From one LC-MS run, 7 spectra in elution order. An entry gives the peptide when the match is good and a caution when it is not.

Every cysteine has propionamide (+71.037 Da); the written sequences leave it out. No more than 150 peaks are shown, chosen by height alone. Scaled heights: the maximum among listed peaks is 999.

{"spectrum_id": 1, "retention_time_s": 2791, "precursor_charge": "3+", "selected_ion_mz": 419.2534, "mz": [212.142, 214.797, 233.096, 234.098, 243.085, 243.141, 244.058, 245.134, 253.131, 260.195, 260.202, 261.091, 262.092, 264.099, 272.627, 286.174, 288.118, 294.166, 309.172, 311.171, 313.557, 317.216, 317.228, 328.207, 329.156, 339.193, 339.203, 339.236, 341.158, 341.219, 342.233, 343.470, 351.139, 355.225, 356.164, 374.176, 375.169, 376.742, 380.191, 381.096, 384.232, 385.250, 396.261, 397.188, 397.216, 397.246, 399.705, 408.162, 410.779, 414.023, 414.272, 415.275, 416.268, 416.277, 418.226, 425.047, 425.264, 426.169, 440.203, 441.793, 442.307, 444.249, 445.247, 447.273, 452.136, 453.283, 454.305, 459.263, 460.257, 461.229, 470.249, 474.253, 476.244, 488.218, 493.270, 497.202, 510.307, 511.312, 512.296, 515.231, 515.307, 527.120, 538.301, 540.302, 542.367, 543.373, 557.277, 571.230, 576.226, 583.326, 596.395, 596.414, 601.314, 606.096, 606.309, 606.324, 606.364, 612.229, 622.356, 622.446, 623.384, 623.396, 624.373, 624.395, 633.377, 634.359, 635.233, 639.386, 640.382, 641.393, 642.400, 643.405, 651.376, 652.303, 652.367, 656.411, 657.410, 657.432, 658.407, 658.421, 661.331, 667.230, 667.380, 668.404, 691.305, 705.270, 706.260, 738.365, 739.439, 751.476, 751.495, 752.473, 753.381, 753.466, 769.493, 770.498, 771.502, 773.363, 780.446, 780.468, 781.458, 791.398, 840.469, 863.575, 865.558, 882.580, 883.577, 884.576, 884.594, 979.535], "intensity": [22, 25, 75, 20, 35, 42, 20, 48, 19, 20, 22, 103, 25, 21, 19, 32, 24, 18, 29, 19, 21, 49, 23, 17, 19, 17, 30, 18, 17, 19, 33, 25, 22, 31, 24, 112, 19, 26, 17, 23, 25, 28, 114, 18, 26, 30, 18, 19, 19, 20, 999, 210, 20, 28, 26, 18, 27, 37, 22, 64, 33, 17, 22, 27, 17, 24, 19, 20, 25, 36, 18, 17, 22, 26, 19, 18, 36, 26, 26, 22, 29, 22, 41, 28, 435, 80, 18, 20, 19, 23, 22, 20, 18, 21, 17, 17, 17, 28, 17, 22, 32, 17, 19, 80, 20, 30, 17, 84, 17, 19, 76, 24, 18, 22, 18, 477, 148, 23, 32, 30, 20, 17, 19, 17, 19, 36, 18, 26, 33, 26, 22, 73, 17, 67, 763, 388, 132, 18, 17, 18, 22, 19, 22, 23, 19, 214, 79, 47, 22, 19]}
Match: LEMILNKPGLK [very strong]
Theoretical neutral mass: 1254.7370 Da
Precursor mass error: +1.1 ppm
Share of listed intensity explained: 64%
Precursor neutral mass: 1254.738 Da
Labelled peaks: 414.27 = y4; 769.49 = y7; 656.41 = y6; 542.37 = y5; 770.50 = y7 isotope; 882.58 = y8; 415.28 = y4 isotope; 657.41 = y6 isotope; 771.50 = y7 2nd isotope; 396.26 = y4-H2O; 374.18 = b3; 261.09 = int(EM); 639.39 = y6-NH3; 543.37 = y5 isotope; 883.58 = y8 isotope; 233.10 = int(EM-CO); 752.47 = y7-NH3; 441.79 = y8²⁺; 317.22 = y3; 245.13 = int(MI); 884.58 = y8 2nd isotope; 397.25 = y4-NH3; 416.28 = y4 2nd isotope; 385.25 = y7²⁺; 376.74 = y7-NH3²⁺; 262.09 = int(EM) isotope; 356.16 = b3-H2O; 453.28 = int(LNKP); 234.10 = int(EM-CO) isotope; 260.20 = y2; 341.22 = int(ILN); 865.56 = y8-NH3; 979.54 = b9-NH3

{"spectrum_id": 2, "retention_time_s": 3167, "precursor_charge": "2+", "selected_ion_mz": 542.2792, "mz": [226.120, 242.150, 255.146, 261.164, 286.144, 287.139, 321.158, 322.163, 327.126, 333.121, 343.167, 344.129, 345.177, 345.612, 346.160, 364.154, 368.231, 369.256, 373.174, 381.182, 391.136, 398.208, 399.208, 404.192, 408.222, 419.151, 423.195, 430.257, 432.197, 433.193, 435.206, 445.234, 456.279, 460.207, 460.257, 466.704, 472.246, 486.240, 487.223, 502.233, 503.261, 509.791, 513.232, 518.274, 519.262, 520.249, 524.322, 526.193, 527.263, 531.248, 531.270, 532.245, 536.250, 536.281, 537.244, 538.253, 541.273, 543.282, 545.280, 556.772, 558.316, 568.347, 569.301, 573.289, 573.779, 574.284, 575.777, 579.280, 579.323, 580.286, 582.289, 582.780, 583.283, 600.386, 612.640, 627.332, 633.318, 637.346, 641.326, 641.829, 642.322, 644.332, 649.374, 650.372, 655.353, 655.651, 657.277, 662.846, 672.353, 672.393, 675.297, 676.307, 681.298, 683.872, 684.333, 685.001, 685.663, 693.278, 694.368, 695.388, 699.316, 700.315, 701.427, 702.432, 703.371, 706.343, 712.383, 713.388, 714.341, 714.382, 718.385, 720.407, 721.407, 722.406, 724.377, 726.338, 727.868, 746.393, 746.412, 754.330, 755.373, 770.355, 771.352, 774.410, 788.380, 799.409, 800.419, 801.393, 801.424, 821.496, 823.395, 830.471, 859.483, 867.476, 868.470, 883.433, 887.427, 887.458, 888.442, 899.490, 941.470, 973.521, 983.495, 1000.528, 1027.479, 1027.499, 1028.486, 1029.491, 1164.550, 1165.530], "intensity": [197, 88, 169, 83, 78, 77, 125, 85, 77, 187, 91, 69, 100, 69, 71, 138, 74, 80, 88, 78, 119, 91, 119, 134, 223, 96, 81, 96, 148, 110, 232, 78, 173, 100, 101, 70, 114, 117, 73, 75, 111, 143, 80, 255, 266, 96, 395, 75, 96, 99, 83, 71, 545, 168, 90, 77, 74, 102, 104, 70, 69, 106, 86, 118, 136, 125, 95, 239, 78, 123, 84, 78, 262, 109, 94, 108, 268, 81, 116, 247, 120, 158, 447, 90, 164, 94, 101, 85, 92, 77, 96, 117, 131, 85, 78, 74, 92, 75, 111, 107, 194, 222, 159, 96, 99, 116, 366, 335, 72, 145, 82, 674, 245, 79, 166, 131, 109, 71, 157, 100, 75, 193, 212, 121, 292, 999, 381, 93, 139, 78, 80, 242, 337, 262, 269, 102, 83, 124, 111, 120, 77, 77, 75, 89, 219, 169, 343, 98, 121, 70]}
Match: TDFAIQFNK [strong]
Theoretical neutral mass: 1082.5397 Da
Precursor mass error: +3.9 ppm
Share of listed intensity explained: 14%
Precursor neutral mass: 1082.544 Da
Labelled peaks: 720.41 = y6; 649.37 = y5; 519.26 = y4-NH3; 867.48 = y7; 518.27 = y4-H2O; 721.41 = y6 isotope; 408.22 = y3; 536.28 = y4; 364.15 = b3; 703.37 = y6-NH3; 650.37 = y5 isotope; 823.40 = b7; 722.41 = y6 2nd isotope

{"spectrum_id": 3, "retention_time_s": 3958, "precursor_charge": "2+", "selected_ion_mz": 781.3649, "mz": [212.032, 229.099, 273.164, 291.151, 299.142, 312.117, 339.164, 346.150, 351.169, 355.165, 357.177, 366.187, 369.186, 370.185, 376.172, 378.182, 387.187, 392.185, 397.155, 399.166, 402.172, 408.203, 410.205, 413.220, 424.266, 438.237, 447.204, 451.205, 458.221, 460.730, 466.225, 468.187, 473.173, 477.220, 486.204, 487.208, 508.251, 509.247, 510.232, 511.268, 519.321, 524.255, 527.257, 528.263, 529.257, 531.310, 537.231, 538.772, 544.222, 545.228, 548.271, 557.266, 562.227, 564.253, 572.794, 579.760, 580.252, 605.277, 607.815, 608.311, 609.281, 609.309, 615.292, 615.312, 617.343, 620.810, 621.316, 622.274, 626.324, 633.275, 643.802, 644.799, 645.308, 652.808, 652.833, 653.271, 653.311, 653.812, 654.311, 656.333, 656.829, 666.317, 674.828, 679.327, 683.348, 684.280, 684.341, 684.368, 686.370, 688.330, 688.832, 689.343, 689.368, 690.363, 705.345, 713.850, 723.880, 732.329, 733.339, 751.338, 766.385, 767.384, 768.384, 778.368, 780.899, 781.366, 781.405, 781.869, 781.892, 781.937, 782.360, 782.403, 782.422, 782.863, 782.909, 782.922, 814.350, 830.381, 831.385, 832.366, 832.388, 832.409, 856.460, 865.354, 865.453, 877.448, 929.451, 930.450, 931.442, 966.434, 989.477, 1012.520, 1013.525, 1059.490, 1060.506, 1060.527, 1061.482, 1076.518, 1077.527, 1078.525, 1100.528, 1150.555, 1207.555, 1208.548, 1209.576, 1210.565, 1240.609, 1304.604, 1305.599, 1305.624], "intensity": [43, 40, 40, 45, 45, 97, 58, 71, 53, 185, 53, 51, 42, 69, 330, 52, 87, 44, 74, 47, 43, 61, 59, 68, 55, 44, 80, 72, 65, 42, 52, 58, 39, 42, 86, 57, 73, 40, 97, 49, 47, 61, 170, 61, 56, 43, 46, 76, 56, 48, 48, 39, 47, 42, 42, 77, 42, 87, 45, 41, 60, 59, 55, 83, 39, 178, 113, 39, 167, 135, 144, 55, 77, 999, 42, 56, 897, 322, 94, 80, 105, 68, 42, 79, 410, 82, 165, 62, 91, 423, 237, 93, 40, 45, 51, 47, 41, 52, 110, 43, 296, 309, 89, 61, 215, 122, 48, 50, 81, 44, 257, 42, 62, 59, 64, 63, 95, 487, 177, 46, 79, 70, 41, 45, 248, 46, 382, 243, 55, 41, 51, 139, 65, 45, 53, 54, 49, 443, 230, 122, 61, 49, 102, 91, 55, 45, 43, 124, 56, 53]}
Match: ADAPMFVM[Oxidation]GVNHEK [very strong]
Theoretical neutral mass: 1560.7065 Da
Precursor mass error: +5.6 ppm
Share of listed intensity explained: 58%
Precursor neutral mass: 1560.715 Da
Labelled peaks: 652.81 = y11²⁺; 653.31 = y11²⁺ isotope; 830.38 = y7; 1076.52 = y9; 688.33 = y12²⁺; 683.35 = y6; 929.45 = y8; 653.81 = y11²⁺ 2nd isotope; 766.39 = y7-CH4SO; 865.45 = y8-CH4SO; 930.45 = y8 isotope; 688.83 = y12²⁺ isotope; 1077.53 = y9 isotope; 355.17 = b4; 620.81 = y11-CH4SO²⁺; 831.39 = y7 isotope; 527.26 = y4; 626.32 = y5; 643.80 = y11-H2O²⁺; 1012.52 = y9-CH4SO; 633.28 = b6; 1304.60 = y11; 1078.53 = y9 2nd isotope; 621.32 = y11-CH4SO²⁺ isotope; 656.83 = y12-CH4SO²⁺ isotope; 1207.56 = y10; 510.23 = y4-NH3; 654.31 = y11²⁺ 3rd isotope; 1208.55 = y10 isotope; 605.28 = a6; 486.20 = b5; 447.20 = int(APMF); 656.33 = y12-CH4SO²⁺; 679.33 = y12-H2O²⁺; 832.39 = y7 2nd isotope; 538.77 = y9²⁺; 413.22 = y3; 666.32 = y6-NH3; 1013.53 = y9-CH4SO isotope; 528.26 = y4 isotope; 609.31 = y5-NH3; 468.19 = b5-H2O; 487.21 = b5 isotope; 1305.60 = y11 isotope; 378.18 = int(MFV); 732.33 = b7; 1059.49 = y9-NH3; 1240.61 = y11-CH4SO; 229.10 = int(PM); 509.25 = y4-H2O; 622.27 = int(PMFVM[Oxidation])

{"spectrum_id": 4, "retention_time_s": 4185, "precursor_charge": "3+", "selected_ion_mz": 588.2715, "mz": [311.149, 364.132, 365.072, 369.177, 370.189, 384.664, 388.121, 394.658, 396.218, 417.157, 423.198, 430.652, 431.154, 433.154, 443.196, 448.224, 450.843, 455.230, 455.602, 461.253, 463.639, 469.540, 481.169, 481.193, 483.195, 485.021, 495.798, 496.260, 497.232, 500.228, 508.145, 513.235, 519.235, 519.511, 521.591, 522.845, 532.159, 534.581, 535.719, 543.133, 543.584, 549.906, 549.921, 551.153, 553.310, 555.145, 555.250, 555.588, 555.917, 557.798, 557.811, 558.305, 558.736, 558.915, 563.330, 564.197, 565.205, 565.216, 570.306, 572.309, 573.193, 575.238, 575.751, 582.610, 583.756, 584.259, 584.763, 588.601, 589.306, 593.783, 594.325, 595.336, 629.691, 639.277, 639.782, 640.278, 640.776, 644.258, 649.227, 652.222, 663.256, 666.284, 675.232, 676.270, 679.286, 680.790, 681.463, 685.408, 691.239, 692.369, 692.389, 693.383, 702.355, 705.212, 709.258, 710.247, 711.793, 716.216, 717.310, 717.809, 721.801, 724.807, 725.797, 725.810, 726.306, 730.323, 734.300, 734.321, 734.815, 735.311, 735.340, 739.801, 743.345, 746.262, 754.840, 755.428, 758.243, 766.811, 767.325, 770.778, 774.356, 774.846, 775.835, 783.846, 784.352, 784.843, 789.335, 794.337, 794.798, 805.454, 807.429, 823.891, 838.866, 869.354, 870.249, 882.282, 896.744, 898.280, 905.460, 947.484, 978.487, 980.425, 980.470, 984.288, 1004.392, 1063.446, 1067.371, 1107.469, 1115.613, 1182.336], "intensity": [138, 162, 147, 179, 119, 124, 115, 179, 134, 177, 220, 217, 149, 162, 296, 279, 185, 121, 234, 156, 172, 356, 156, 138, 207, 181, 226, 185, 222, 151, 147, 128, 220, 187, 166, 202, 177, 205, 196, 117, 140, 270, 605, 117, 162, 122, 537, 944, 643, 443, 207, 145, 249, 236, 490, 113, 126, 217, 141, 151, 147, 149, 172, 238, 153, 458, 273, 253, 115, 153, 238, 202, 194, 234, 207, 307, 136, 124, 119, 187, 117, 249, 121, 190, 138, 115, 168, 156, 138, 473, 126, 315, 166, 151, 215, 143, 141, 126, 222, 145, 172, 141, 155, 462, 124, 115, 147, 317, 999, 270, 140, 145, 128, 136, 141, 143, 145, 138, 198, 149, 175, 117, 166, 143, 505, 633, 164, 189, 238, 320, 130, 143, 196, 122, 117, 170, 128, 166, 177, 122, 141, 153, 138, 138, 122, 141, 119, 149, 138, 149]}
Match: VPVGDQPPDIEFQIR plus an iron(III) ion in place of three protons (+52.911 Da), site not determined [weak]
Precursor neutral mass: 1761.793 Da
Labelled peaks: 563.33 = y4; 692.37 = y5; 584.26 = y9²⁺; 805.45 = y6; 640.28 = y10-H2O²⁺ 2nd isotope; 584.76 = y9²⁺ isotope; 639.28 = y10-H2O²⁺; 639.78 = y10-H2O²⁺ isotope; 535.72 = y8²⁺; 575.75 = y9-NH3²⁺; 725.80 = y12-NH3²⁺; 575.24 = y9-H2O²⁺; 734.30 = y12²⁺; 783.85 = y13²⁺; 640.78 = y10-H2O²⁺ 3rd isotope; 774.85 = y13-H2O²⁺

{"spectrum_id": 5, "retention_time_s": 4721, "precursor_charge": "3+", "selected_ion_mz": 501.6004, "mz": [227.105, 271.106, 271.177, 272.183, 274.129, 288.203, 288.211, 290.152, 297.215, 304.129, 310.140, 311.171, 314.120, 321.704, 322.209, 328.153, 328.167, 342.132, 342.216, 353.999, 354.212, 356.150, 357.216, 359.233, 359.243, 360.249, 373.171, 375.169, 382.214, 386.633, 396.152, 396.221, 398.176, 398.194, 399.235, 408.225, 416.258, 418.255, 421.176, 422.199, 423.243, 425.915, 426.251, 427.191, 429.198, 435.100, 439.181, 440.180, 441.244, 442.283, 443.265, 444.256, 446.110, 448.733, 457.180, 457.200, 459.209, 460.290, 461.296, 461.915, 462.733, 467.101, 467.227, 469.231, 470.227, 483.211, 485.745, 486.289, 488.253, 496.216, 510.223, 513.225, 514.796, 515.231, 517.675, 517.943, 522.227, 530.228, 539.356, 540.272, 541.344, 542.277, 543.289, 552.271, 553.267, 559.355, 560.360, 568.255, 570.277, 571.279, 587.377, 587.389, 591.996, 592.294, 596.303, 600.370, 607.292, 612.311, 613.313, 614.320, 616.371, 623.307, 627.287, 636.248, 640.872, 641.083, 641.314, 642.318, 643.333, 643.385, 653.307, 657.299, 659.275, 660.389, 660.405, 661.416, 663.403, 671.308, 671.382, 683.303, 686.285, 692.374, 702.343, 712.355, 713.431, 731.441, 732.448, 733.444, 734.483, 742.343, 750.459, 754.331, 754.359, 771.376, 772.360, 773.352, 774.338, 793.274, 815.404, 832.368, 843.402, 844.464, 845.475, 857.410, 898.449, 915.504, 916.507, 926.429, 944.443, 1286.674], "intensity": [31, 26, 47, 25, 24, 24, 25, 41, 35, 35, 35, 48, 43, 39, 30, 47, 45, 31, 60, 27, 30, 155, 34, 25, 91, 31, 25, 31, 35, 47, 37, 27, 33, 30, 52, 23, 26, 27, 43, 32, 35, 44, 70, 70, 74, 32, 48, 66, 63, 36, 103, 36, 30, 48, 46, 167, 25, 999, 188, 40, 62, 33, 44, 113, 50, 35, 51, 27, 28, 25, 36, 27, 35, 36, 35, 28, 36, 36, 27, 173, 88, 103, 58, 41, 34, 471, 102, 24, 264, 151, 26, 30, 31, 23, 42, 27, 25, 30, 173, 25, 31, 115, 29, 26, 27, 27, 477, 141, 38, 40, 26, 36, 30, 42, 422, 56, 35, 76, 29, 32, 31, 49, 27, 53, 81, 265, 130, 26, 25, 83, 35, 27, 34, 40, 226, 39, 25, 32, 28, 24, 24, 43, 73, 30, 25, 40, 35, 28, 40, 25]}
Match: TPEEIAMATVTALR [very strong]
Theoretical neutral mass: 1501.7810 Da
Precursor mass error: -1.1 ppm
Share of listed intensity explained: 62%
Precursor neutral mass: 1501.779 Da
Labelled peaks: 460.29 = y4; 641.31 = b6; 559.36 = y5; 660.41 = y6; 731.44 = y7; 570.28 = b5; 772.36 = b7; 461.30 = y4 isotope; 540.27 = int(PEEIA); 457.20 = b4; 356.15 = int(PEE); 571.28 = b5 isotope; 642.32 = b6 isotope; 732.45 = y7 isotope; 623.31 = b6-H2O; 469.23 = int(PEEI); 443.27 = y4-NH3; 560.36 = y5 isotope; 359.24 = y3; 541.34 = y5-H2O; 713.43 = y7-H2O; 671.31 = int(PEEIAM); 429.20 = a4; 845.48 = y8-NH3; 342.22 = y3-NH3; 692.37 = y13-H2O²⁺; 439.18 = b4-H2O; 271.18 = y2-NH3; 328.15 = b3; 844.46 = y8-H2O; 552.27 = b5-H2O; 643.39 = y6-NH3; 915.50 = y9-H2O; 944.44 = b9; 321.70 = y6-H2O²⁺; 442.28 = y4-H2O; 514.80 = y10-H2O²⁺; 310.14 = b3-H2O; 916.51 = y9-H2O isotope; 357.22 = y7-H2O²⁺; 754.36 = b7-H2O; 360.25 = y3 isotope; 227.11 = int(PE); 375.17 = int(AMAT); 322.21 = y6-H2O²⁺ isotope; 815.40 = a8; 926.43 = b9-H2O; 733.44 = y7 2nd isotope; 1286.67 = y12-H2O; 288.20 = y2; 843.40 = b8

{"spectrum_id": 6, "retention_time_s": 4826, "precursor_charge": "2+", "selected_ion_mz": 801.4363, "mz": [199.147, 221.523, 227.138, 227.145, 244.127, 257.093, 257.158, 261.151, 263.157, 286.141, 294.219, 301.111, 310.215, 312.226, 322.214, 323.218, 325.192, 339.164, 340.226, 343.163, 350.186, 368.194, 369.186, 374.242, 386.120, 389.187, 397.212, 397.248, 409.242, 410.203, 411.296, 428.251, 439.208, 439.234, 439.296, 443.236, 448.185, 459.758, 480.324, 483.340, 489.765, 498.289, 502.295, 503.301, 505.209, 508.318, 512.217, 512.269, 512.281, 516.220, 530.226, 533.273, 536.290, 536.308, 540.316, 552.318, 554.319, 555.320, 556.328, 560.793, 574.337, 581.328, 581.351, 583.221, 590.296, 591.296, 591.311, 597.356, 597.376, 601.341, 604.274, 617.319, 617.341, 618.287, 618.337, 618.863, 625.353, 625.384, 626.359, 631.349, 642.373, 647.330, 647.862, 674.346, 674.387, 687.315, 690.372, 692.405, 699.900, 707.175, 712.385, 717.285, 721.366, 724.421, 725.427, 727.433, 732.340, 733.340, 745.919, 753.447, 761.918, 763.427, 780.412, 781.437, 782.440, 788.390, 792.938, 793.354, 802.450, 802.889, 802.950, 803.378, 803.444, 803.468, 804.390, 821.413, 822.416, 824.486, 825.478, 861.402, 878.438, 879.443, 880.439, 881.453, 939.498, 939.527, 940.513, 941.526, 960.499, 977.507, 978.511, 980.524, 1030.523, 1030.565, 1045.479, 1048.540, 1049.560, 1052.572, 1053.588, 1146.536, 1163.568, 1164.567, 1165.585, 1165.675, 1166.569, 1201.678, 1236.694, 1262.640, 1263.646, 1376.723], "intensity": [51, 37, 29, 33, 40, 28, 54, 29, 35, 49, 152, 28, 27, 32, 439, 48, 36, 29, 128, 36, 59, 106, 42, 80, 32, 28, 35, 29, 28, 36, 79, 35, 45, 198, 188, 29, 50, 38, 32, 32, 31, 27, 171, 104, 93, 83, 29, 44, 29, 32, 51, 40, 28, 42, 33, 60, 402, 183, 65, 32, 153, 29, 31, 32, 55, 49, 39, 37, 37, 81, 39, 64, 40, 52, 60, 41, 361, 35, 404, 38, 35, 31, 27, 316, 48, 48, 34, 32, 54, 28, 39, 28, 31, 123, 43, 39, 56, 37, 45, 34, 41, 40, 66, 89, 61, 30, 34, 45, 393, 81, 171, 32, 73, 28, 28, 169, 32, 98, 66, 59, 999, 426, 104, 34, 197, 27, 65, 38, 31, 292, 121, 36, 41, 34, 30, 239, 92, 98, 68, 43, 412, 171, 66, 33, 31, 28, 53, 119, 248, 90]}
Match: LT[Dehydrated]IVDTVGFGDQINK [very weak]; alternatively LTIVDT[Dehydrated]VGFGDQINK [very weak]; alternatively LTIVD[Dehydrated]TVGFGDQINK [very weak]
Precursor neutral mass: 1600.858 Da
Labelled peaks (top candidate): 878.44 = y8; 879.44 = y8 isotope; 625.35 = b6; 674.35 = y6; 977.51 = y9; 502.30 = y4; 821.41 = y7; 724.42 = b7; 978.51 = y9 isotope; 503.30 = y4 isotope; 880.44 = y8 2nd isotope; 781.44 = b8; 374.24 = y3; 617.32 = y5; 782.44 = b8 isotope; 861.40 = y8-NH3; 448.19 = int(FGDQ); 725.43 = b7 isotope; 244.13 = y2-NH3; 763.43 = b8-H2O; 597.36 = a6; 753.45 = a8; 822.42 = y7 isotope; 261.15 = y2; 301.11 = int(GDQ); 310.22 = b3

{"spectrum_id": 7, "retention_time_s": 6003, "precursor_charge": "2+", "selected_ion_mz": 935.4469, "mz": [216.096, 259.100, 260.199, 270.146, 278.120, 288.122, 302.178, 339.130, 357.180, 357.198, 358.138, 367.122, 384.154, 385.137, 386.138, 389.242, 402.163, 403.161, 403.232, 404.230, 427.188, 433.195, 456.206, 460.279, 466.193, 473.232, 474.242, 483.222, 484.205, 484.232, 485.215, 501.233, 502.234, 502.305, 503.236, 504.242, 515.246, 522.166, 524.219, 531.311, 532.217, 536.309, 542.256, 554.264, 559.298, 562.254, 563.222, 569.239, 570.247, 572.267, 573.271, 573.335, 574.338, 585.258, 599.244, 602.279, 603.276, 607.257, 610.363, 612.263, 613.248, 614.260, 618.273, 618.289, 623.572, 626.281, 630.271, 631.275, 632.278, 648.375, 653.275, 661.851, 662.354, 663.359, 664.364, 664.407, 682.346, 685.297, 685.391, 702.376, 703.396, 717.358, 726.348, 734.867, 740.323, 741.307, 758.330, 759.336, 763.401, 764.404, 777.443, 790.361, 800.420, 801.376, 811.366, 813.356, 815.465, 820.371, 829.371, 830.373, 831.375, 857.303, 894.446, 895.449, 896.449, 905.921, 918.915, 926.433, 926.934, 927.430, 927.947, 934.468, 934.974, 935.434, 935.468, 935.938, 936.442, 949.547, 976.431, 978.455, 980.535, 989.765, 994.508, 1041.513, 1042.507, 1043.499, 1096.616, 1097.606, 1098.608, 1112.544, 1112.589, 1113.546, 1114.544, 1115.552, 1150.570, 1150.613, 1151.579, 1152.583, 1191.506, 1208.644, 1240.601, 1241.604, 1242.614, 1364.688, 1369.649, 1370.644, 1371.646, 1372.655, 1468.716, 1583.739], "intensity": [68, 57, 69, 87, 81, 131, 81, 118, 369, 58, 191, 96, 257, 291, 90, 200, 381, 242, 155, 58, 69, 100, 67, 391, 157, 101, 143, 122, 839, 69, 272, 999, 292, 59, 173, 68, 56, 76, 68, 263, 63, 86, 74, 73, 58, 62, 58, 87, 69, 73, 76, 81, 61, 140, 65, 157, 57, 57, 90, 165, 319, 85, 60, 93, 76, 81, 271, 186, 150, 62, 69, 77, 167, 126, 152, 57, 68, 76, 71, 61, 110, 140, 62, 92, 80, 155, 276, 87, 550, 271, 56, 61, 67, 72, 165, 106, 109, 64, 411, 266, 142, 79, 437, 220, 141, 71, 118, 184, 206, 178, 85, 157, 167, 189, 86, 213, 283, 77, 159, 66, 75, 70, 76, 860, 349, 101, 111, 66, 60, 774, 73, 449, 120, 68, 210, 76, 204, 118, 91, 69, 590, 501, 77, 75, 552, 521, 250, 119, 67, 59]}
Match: N[Deamidated]ATNVEQAFMTMAAEIK [very strong]
Theoretical neutral mass: 1868.8648 Da
Precursor mass error: +7.7 ppm
Share of listed intensity explained: 64%
Precursor neutral mass: 1868.879 Da
Labelled peaks: 501.23 = b5; 1041.51 = y9; 484.21 = b5-NH3; 1112.54 = y10; 1240.60 = y11; 1369.65 = y12; 763.40 = y7; 1370.64 = y12 isotope; 1241.60 = y11 isotope; 1113.55 = y10 isotope; 894.45 = y8; 829.37 = b8; 460.28 = y4; 402.16 = b4; 357.18 = int(VEQ); 613.25 = b6-NH3; 502.23 = b5 isotope; 385.14 = b4-NH3; 758.33 = b7; 630.27 = b6; 764.40 = y7 isotope; 830.37 = b8 isotope; 531.31 = y5; 384.15 = b4-H2O; 1371.65 = y12 2nd isotope; 895.45 = y8 isotope; 926.93 = prec-H2O²⁺ isotope; 389.24 = y3; 631.28 = b6 isotope; 926.43 = prec-H2O²⁺; 927.43 = prec-H2O²⁺ 2nd isotope; 503.24 = b5 2nd isotope; 662.35 = y6; 612.26 = b6-H2O; 811.37 = b8-H2O; 976.43 = b9; 602.28 = a6; 741.31 = b7-NH3; 632.28 = b6 2nd isotope; 831.38 = b8 2nd isotope; 896.45 = y8 2nd isotope; 288.12 = b3; 663.36 = y6 isotope; 483.22 = b5-H2O; 1114.54 = y10 2nd isotope; 1372.66 = y12 3rd isotope; 734.87 = y13²⁺; 1191.51 = b11-NH3; 386.14 = b4-NH3 isotope; 759.34 = b7 isotope; 740.32 = b7-H2O; 1242.61 = y11 2nd isotope; 801.38 = a8; 260.20 = y2; 216.10 = int(TN); 504.24 = b5 3rd isotope; 1115.55 = y10 3rd isotope; 1468.72 = y13; 726.35 = y13-NH3²⁺; 603.28 = a6 isotope

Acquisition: Origin (species): Homo sapiens. Recorded for this sample: material: cerebral cortex; clinical group: Alzheimer disease; extract: sarkosyl-insoluble fraction. Digestion of the proteins employed trypsin. The spectra were recorded on timsTOF Pro.